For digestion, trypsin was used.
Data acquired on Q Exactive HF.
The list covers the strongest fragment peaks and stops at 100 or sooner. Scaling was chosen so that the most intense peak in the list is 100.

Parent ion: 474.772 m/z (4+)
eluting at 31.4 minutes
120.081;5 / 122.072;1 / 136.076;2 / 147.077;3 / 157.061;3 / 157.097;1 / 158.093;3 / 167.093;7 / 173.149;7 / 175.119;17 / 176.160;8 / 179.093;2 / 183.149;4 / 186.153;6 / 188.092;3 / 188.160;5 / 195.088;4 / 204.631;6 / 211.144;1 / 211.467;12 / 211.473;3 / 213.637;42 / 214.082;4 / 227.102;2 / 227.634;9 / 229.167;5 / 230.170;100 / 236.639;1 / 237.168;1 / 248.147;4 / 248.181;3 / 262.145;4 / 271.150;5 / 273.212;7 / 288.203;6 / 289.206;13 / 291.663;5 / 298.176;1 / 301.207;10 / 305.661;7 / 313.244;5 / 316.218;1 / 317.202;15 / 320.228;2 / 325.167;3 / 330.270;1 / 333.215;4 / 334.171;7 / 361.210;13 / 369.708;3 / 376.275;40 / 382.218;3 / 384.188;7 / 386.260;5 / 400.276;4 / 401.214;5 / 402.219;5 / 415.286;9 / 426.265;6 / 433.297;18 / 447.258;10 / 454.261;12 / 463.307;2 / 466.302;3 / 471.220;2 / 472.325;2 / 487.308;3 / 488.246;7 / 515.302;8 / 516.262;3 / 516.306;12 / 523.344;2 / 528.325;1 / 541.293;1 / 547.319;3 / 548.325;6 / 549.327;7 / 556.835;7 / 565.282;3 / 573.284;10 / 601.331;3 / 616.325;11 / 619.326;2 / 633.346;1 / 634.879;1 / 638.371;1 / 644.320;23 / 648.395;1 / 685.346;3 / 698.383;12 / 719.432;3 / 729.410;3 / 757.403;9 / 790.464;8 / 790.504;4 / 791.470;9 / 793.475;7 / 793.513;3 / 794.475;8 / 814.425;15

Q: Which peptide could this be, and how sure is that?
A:
  (tmt)-SHSSGVGK(tmt)PLSPER	0.99

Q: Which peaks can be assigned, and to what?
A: 158.093 [y1-NH3], 175.119 [y1], 227.634 [b2++], 230.170 [tag ion], 262.145 [b3-H2O++], 271.150 [b3++], 289.206 [a1], 298.176 [internal-PLS], 305.661 [b4-H2O++], 317.202 [b1], 334.171 [b5-H2O++], 384.188 [y3-NH3], 401.214 [y3], 426.265 [a2], 454.261 [b2], 471.220 [y4-NH3], 488.246 [y4], 528.325 [y7++], 541.293 [b3], 548.325 [y8-NH3++], 556.835 [y8++], 601.331 [y5], 634.879 [y10++], 685.346 [b5], 698.383 [y6]